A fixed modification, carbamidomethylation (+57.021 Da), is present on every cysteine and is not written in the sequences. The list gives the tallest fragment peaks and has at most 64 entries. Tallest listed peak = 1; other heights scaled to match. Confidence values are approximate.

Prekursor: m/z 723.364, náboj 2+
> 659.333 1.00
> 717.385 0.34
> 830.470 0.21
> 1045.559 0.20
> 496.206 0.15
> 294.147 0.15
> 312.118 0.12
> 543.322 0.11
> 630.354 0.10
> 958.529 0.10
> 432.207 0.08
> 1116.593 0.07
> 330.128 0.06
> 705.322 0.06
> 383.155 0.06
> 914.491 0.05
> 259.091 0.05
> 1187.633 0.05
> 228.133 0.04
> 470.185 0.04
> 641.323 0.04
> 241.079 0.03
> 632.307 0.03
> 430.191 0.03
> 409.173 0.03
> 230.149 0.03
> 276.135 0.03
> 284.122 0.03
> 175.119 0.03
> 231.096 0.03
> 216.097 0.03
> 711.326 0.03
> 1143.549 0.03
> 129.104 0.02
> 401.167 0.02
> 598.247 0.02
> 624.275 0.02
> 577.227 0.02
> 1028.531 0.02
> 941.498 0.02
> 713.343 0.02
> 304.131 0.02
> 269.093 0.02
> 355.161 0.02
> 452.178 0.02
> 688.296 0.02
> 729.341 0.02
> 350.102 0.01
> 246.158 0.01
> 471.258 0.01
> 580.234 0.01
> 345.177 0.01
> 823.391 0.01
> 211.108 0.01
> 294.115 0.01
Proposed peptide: EEAASQLSSPSLAR 0.99
Modifications: none; Chemical formula: C59H100N18O24; Calculated monoisotopic mass: 1444.7158 Da; Cleavages seen: 10 of 13; Organism: Homo sapiens; Precursor neutral mass: 1444.713 Da
Assignments: 175.119 -> y1; 246.158 -> y2; 543.322 -> y5; 630.354 -> y6; 717.385 -> y7; 830.470 -> y8; 958.529 -> y9; 1045.559 -> y10; 1116.593 -> y11; 1187.633 -> y12; 259.091 -> b2; 330.128 -> b3; 401.167 -> b4; 729.341 -> b7; 941.498 -> y9-NH3; 471.258 -> y9-NH3^2+; 1028.531 -> y10-NH3; 241.079 -> b2-H2O; 312.118 -> b3-H2O; 383.155 -> b4-H2O; 470.185 -> b5-H2O; 598.247 -> b6-H2O; 711.326 -> b7-H2O; 231.096 -> a2; 216.097 -> int SQ

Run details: Sample from Homo sapiens. The data were collected using HCD fragmentation.